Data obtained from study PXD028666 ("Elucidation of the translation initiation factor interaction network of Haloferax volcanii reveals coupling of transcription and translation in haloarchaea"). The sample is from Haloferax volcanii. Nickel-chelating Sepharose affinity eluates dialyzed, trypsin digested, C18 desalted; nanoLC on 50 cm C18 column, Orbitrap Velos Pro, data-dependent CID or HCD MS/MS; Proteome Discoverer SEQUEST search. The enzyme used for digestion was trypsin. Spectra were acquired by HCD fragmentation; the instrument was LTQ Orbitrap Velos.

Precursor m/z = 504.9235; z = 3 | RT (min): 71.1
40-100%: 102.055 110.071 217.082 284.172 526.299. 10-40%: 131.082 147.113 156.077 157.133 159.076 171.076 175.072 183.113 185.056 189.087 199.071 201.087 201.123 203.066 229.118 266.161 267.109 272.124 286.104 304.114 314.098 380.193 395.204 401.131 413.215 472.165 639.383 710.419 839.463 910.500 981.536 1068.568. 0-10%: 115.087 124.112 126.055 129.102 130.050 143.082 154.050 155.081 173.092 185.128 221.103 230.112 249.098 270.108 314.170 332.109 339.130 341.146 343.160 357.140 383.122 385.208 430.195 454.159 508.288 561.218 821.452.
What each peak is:
147.113,y1 +K
284.172,y2 +H
413.215,y3 +E
526.299,y4 +L
639.383,y5 +I
710.419,y6 +A
839.463,y7 +E
910.500,y8 +A
981.536,y9 +A
1068.568,y10 +S
229.118,b2 +ID
129.102,y1-18
266.161,y2-18
395.204,y3-18
508.288,y4-18
821.452,y7-18
201.123,a2
115.087,internal AA-28
131.082,internal SA-28
143.082,internal AA
157.133,internal AI-28
159.076,internal SA
173.092,internal AE-28
175.072,internal DS-28
185.056,internal DS-18
185.128,internal AI
189.087,internal SE-28
199.071,internal SE-18
201.087,internal AE
203.066,internal DS
217.082,internal SE
230.112,internal SAA
249.098,internal EH-18
267.109,internal EH
272.124,internal AAE
286.104,internal SES-18
304.114,internal SES
314.098,internal DSE-18
314.170,internal EAI
332.109,internal DSE
343.160,internal AAEA
380.193,internal LEH
385.208,internal AEAI
102.055,E immonium
110.071,H immonium
Putative IDs: {"IDSESAAEAILEHK": "almost certain, 99%"}
Modifications: none | Elemental formula: C64H105N17O25 | Share of listed intensity explained: 85% | Backbone bonds with an ion: 11 of 13 | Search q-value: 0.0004 | From protein: RimK family protein (C498_18463, A0A384LCE4) | Residues: 143-156